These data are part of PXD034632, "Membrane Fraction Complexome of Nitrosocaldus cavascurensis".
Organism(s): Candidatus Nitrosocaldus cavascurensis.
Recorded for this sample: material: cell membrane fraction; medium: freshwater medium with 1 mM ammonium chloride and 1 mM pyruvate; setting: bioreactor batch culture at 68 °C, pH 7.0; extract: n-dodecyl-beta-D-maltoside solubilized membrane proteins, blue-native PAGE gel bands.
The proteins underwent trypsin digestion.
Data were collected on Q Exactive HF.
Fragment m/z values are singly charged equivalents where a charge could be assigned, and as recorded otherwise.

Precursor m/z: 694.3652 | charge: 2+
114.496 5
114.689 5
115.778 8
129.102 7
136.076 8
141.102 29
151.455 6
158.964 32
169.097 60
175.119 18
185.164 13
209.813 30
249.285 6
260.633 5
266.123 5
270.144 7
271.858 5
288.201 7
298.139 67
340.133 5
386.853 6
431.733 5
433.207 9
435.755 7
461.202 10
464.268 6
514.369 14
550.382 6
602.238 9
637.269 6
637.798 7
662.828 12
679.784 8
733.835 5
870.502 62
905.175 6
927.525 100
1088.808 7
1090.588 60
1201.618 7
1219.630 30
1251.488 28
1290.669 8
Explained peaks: 175.119 is y1; 288.201 is y2; 514.369 is y4; 870.502 is y8; 435.755 is y8^2; 927.525 is y9; 464.268 is y9^2; 1090.588 is y10; 1219.630 is y11; 1290.669 is y12; 169.097 is b2; 298.139 is b3; 461.202 is b4; 1201.618 is y11-18; 141.102 is a2; 270.144 is a3; 433.207 is a4; 136.076 is immonium Y
Best candidate: PAEYGPGSDLLLR
Chance of being right: 99%
Error: +1.1 ppm
Matched intensity: 68%
Cleavages seen: 8 of 12
Measured neutral mass: 1386.716 Da